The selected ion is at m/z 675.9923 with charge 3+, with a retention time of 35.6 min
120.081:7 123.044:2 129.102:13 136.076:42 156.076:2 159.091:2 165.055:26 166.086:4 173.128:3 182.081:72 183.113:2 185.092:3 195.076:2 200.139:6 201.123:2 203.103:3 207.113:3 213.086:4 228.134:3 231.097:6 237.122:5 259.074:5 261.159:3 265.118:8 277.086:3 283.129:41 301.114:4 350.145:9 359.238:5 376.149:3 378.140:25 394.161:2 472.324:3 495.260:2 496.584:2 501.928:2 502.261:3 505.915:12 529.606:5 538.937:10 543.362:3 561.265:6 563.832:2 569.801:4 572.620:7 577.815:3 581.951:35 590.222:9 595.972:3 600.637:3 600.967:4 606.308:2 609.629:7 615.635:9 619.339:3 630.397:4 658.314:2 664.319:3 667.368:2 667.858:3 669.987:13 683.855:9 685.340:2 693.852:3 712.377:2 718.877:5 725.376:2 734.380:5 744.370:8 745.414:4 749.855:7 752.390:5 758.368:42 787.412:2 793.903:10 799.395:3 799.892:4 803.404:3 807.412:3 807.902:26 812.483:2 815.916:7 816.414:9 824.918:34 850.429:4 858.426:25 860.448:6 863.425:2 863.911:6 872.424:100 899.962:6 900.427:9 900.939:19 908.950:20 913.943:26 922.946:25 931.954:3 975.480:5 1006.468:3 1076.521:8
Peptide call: [-17.0265]-QEHPDLARRTAQEVETY
Posterior probability: 90%
Not ruled out: -
Modified residues: cyclisation to pyroglutamate on the N-terminus | Chemical formula: C86H132N26O31 | Theoretical neutral mass: 2024.9552 Da | Error: -0.1 ppm | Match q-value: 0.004 | Taxon: Homo sapiens | Precursor neutral mass: 2024.955 Da
Matched peaks: {"136.076": "Imm-Y", "182.081": "y1", "203.103": "internal-ET-CO", "213.086": "a2", "231.097": "internal-ET", "265.118": "y2-H2O", "283.129": "y2", "350.145": "a3", "378.140": "b3", "394.161": "y3-H2O", "590.222": "b5", "595.972": "y15+++", "669.987": "parent-H2O+++", "685.340": "b12-NH3++", "693.852": "b12++", "718.877": "y12++", "749.855": "b13-NH3++", "758.368": "b13++", "799.395": "b14-NH3++", "799.892": "b14-NH3++ isotope", "807.902": "b14++", "815.916": "y14-H2O++", "816.414": "y14-H2O++ isotope", "824.918": "y14++", "863.425": "b15-H2O++", "863.911": "b15-NH3++", "872.424": "b15++", "913.943": "b16-H2O++", "922.946": "b16++"}

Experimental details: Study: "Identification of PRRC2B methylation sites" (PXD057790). The sample is from Homo sapiens. Experimental condition: strain: HEK 293T; extract: chymotrypsin digest. Digestion of the proteins employed chymotrypsin. Precursors were fragmented using HCD; instrument: Q Exactive.